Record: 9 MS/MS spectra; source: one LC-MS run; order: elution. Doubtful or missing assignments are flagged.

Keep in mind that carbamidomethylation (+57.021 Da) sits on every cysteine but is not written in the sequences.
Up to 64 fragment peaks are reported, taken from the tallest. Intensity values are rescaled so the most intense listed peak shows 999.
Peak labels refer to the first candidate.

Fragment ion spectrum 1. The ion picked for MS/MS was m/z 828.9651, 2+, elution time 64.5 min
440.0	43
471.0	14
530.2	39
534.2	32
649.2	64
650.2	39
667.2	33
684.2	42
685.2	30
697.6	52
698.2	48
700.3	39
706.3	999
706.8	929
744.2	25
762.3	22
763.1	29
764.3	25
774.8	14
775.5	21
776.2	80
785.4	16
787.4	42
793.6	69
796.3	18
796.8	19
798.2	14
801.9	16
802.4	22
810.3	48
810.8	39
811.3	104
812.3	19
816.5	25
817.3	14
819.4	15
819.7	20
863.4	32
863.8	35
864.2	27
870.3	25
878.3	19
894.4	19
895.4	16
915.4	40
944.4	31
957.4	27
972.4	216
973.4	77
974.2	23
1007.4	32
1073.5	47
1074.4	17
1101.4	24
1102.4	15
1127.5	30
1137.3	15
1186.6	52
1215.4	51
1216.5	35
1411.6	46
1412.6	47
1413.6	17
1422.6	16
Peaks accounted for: 530.2 y6 | 667.2 b7-H2O | 700.3 y8 | 787.4 y9 | 870.3 b10 | 915.4 y11 | 957.4 b11 | 972.4 y12 | 973.4 y12 M+1 | 1073.5 y13 | 1074.4 y13 M+1 | 1127.5 b13 | 1186.6 y14 | 1411.6 a17
Candidates, best first:
- SNVAVITGGASGIGLAAAK, probable
Elemental formula: C71H125N21O24; Intensity explained: 18%; Neutral mass: 1655.916 Da; Order not fixed by the main ion series: S1-V5, G9-A10, G12-I13, G14-K19

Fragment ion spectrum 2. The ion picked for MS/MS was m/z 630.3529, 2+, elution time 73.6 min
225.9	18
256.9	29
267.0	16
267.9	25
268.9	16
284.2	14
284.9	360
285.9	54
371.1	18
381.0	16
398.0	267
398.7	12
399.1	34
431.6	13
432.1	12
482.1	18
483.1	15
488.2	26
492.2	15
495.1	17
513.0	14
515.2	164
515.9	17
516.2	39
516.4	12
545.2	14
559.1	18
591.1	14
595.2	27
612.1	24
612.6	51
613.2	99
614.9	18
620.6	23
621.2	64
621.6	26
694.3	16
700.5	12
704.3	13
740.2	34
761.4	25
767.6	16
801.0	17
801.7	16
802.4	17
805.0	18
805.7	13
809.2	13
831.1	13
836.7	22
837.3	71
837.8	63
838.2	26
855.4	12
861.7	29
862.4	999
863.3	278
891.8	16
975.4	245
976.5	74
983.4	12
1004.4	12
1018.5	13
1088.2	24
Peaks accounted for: 256.9 a3 | 267.9 b3-NH3 | 284.9 b3 | 398.0 b4 | 488.2 y9++ | 595.2 y5 | 621.2 p-H2O++ | 761.4 b8-NH3 | 862.4 y8 | 863.3 y8 M+1 | 975.4 y9 | 976.5 y9 M+1
Candidates, best first:
- NGLIPAVIYGDK, confident
Elemental formula: C58H94N14O17; Intensity explained: 65%; Neutral mass: 1258.691 Da; Order not fixed by the main ion series: N1-L3, P5-V7, I8-K12

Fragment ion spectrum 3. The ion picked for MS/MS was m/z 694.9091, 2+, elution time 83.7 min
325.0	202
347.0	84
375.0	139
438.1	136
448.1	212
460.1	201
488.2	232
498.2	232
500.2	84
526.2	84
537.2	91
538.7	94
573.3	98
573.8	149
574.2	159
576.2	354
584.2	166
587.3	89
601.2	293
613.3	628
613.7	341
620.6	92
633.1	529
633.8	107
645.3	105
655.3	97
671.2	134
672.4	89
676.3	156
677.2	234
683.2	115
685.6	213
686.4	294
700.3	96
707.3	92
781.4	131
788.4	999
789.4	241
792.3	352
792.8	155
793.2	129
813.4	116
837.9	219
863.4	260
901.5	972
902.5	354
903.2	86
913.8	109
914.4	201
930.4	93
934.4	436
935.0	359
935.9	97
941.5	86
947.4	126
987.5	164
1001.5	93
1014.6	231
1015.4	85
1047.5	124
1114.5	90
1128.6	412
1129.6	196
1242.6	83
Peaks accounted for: 347.0 a3 or y3 | 375.0 b3 | 448.1 y4 | 460.1 a4 | 488.2 b4 | 573.3 a5 | 576.2 y5 | 584.2 b5-NH3 | 601.2 b5 | 613.3 y11++ | 700.3 b6 | 788.4 y7 | 789.4 y7 M+1 | 813.4 b7 | 901.5 y8 | 902.5 y8 M+1 | 941.5 b8 | 1014.6 y9 | 1015.4 y9 M+1 | 1128.6 y10 | 1129.6 y10 M+1 | 1242.6 b11
Candidates, best first:
- YPNLLVIQTLSK, confident
Elemental formula: C65H109N15O18; Intensity explained: 47%; Neutral mass: 1387.804 Da; Order not fixed by the main ion series: T9-S11

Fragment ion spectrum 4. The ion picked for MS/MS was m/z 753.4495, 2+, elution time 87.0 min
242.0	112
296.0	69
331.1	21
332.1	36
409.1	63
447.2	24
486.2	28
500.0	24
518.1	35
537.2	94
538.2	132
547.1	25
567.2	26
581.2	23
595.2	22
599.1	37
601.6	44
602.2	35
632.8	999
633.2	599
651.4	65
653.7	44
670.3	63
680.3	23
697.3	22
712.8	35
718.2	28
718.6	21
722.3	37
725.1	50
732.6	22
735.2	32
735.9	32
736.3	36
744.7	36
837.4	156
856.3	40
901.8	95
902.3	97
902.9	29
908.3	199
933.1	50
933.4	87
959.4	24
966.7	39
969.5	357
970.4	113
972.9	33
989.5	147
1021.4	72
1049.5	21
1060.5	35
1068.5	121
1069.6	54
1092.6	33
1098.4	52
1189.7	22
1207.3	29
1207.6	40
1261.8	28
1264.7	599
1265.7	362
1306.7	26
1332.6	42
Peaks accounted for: 242.0 b2 | 537.2 b5 | 547.1 y5 | 632.8 y12++ | 959.4 b9 | 969.5 y9 | 970.4 y9 M+1 | 1068.5 y10 | 1069.6 y10 M+1 | 1264.7 y12 | 1265.7 y12 M+1
Candidates, best first:
- LQPVVPVLIVDDAK, likely
Neutral mass: 1504.884 Da

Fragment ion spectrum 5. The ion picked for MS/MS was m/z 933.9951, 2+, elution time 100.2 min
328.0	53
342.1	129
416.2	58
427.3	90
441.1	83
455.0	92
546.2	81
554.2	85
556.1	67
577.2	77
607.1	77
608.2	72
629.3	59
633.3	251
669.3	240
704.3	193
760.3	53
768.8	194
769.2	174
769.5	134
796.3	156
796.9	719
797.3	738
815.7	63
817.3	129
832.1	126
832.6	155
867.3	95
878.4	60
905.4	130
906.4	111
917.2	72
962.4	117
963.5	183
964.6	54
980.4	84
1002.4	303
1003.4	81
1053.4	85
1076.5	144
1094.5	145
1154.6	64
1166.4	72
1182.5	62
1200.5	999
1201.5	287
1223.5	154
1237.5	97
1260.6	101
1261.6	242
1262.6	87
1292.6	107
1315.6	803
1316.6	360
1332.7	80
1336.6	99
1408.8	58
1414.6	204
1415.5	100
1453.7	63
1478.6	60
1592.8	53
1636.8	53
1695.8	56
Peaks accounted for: 416.2 y4 | 607.1 b6 | 796.9 y16++ | 832.1 y17++ | 905.4 b10 | 962.4 y9 | 1166.4 b12 | 1260.6 y13
Candidates, best first:
- GFAPYAGGAIFNTAIALGR, probable
Elemental formula: C87H131N23O23; Intensity explained: 14%; Neutral mass: 1865.976 Da; Order not fixed by the main ion series: G1-F2, P4-A6, G7-I10, F11-N12, T13-I15, A16-R19

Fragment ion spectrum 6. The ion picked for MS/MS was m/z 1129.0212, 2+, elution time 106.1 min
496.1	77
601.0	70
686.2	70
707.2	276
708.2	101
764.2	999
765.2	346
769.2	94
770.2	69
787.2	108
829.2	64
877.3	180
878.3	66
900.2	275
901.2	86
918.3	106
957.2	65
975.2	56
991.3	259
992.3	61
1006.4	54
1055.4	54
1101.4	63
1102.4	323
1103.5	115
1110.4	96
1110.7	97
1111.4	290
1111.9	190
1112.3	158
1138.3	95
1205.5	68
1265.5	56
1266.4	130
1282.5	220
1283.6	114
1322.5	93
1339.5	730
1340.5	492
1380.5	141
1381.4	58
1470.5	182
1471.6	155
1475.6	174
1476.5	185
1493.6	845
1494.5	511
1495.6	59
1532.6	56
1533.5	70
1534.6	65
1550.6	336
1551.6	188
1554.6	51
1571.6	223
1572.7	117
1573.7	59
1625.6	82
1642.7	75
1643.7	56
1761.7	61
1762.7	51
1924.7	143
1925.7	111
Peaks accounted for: 496.1 y3 | 686.2 b6 | 707.2 y5 | 708.2 y5 M+1 | 764.2 y6 | 765.2 y6 M+1 | 769.2 b7-H2O | 787.2 b7 | 877.3 y7 | 878.3 y7 M+1 | 900.2 b8-H2O | 901.2 b8-H2O M+1 | 918.3 b8 | 957.2 b9-H2O | 975.2 b9 | 991.3 y8 | 992.3 y8 M+1 | 1101.4 y9-H2O | 1102.4 y9-NH3 | 1103.5 y9-NH3 M+1 | 1110.4 a10 | 1138.3 b10 | 1265.5 y10-NH3 | 1266.4 b11 | 1282.5 y10 | 1283.6 y10 M+1 | 1322.5 y11-NH3 | 1339.5 y11 | 1340.5 y11 M+1 | 1380.5 b12 | 1381.4 b12 M+1 | 1470.5 y12 | 1471.6 y12 M+1 | 1475.6 b13-H2O | 1476.5 b13-NH3 | 1493.6 b13 | 1494.5 b13 M+1 | 1532.6 b14-H2O | 1533.5 b14-NH3 | 1534.6 b14-NH3 M+1 | 1550.6 b14 | 1551.6 b14 M+1 | 1554.6 y13-NH3 | 1571.6 y13 | 1572.7 y13 M+1 | 1625.6 y14-NH3 | 1642.7 y14 | 1643.7 y14 M+1 | 1761.7 b16 | 1762.7 b16 M+1 | 1924.7 b17 | 1925.7 b17 M+1
Candidates, best first:
- DLWEAATMGYQNIGPNYWK, confident
Elemental formula: C104H145N25O30S; Intensity explained: 89%; Neutral mass: 2256.028 Da; Order not fixed by the main ion series: D1-A5, P15-N16, W18-K19

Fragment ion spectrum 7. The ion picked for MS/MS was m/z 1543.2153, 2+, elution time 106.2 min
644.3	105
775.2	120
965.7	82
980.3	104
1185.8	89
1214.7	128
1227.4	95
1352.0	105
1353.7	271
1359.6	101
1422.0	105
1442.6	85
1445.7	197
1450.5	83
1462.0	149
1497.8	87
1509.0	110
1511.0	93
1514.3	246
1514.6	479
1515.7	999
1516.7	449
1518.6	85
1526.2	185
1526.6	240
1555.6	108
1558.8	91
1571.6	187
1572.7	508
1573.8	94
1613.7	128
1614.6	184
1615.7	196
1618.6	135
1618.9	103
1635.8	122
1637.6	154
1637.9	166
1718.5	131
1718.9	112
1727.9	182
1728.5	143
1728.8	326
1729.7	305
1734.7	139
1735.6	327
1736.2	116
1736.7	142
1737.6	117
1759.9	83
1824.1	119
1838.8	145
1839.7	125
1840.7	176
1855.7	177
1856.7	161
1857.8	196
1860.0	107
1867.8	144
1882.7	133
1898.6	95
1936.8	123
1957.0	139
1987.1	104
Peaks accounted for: 775.2 y7 | 1514.6 y13 | 1571.6 b14 | 1613.7 y14 | 1727.9 y15 | 1734.7 b15 | 1838.8 y16-NH3 | 1839.7 y16-NH3 M+1 | 1855.7 y16 | 1856.7 y16 M+1 | 1936.8 y17-H2O
Candidates, best first:
- LIDSLEDDDDVQNVYSNFEVSEEVLAK, possible
Neutral mass: 3084.416 Da

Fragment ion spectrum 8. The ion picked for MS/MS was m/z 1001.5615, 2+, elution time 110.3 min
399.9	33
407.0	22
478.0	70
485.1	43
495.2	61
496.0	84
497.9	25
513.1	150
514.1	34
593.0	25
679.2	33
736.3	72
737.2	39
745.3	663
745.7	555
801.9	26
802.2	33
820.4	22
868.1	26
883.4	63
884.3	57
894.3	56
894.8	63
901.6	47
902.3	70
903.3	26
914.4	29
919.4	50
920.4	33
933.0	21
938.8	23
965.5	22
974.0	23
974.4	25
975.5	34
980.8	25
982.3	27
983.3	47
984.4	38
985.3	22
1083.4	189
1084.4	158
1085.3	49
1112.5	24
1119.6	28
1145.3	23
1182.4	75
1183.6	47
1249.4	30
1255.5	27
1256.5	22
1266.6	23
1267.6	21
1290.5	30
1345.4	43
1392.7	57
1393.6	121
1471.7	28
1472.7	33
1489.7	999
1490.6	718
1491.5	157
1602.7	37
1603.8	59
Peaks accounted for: 399.9 b4 | 478.0 y4 | 485.1 a5 | 495.2 b5-H2O | 496.0 b5-NH3 | 513.1 b5 | 514.1 b5 M+1 | 679.2 y7 | 736.3 y8 | 737.2 y8 M+1 | 745.3 y15++ | 801.9 y16++ | 820.4 b8 | 883.4 y9 | 894.3 y18++ | 902.3 b9-NH3 | 903.3 b9-NH3 M+1 | 919.4 b9 | 920.4 b9 M+1 | 982.3 y10 | 1083.4 y11 | 1084.4 y11 M+1 | 1119.6 b11 | 1182.4 y12 | 1183.6 y12 M+1 | 1266.6 b12 | 1267.6 b12 M+1 | 1392.7 y14 | 1471.7 y15-H2O | 1489.7 y15 | 1490.6 y15 M+1 | 1602.7 y16
Candidates, best first:
- TLANLPPLVTVFGGSGFVGR, confident
Elemental formula: C93H148N24O25; Intensity explained: 69%; Neutral mass: 2001.108 Da; Order not fixed by the main ion series: T1-L2, A3-N4, P7-L8, G14-G16, F17-R20

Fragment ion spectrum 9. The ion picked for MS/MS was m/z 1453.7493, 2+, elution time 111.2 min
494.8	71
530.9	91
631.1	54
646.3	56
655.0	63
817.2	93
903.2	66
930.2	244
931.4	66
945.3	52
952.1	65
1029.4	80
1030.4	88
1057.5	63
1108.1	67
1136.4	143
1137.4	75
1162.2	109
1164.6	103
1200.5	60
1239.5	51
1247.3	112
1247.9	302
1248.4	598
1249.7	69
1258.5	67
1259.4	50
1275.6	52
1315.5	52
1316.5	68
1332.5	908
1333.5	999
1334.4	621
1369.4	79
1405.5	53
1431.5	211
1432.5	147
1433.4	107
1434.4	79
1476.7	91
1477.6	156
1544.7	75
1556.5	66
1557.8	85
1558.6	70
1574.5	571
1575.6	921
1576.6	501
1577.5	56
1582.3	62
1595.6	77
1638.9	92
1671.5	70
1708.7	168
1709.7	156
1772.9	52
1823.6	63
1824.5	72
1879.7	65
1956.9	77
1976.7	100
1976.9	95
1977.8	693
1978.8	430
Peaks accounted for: 930.2 b9 | 931.4 b9 M+1 | 1136.4 y11 | 1137.4 y11 M+1 | 1247.9 y24++ | 1315.5 y13-NH3 | 1332.5 y13 | 1431.5 y14 | 1432.5 y14 M+1 | 1544.7 y15 | 1556.5 b15-H2O | 1574.5 b15 | 1671.5 b16 | 1879.7 y18 | 1976.7 y19
Candidates, best first:
- IGEIPSGLYPGDYLVPVGQSLAADYGVR, probable
Elemental formula: C133H204N32O41; Intensity explained: 28%; Neutral mass: 2905.484 Da; Order not fixed by the main ion series: I1-I4, P5-Y9, G11-Y13, G18-R28

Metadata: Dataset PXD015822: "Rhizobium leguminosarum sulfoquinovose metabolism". Sample origin: Rhizobium cf. leguminosarum. Whole-cell lysates in SDS buffer, acetone precipitation, urea/thiourea resuspension, TCEP reduction, chloroacetamide alkylation, overnight trypsin digestion, C18 StageTip cleanup; label-free DDA on LTQ Orbitrap Elite. The peptides come from proteins digested with trypsin. Instrument = LTQ Orbitrap Elite; fragmentation = CID. Low-resolution MS/MS; allow 0.5 m/z on fragment masses.